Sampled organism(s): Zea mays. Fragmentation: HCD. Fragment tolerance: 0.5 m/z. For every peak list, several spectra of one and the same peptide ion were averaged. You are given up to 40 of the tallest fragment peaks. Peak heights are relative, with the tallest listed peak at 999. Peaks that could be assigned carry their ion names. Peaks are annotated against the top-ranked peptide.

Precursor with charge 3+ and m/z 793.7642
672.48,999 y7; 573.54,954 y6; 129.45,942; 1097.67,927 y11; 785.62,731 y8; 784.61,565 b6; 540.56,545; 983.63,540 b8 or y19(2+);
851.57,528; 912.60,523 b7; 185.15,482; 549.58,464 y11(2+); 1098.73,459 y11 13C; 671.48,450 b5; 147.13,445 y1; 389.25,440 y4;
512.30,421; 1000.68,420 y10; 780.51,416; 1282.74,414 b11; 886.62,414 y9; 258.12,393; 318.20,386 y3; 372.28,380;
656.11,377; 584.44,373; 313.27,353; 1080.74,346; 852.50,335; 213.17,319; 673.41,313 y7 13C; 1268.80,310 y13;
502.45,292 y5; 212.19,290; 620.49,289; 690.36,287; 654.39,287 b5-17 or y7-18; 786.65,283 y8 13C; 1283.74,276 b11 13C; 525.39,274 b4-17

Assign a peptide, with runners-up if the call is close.
1) KWVQELQAQGNPNTIVALAGNK (confidence 0.99)